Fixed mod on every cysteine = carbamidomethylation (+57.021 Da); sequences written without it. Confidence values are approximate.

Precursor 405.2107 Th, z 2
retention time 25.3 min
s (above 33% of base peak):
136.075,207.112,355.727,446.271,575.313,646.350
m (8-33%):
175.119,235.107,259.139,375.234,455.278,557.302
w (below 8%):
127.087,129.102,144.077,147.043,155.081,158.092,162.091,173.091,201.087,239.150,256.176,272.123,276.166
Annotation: y1 +R = 175.119; y2 +T = 276.166; y3 +V = 375.234; y4 +A = 446.271; y5 +E = 575.313; y6 +A = 646.350; b2 +YA = 235.107; y1-NH3 = 158.092; y2-NH3 = 259.139; y5-H2O = 557.302; a2 = 207.112; internal-AE-CO = 173.091; internal-AE = 201.087; internal-AEA = 272.123; Imm-Y = 136.075
Candidate: YAEAVTR
Confidence in the match: very strong, 99%
Explained intensity: 79% | Bonds covered: 6 of 6 | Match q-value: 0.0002 | Protein match: Phosphoglycerate kinase 1 (PGK1, P00558) | Protein positions: 324-330 | Organism: Homo sapiens | Neutral mass: 808.407 Da

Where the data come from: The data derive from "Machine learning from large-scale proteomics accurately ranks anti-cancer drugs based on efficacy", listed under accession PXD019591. Species: Homo sapiens. Experimental condition: material: cancer cell line. Protease used: trypsin. The measurements were made on Q Exactive Plus.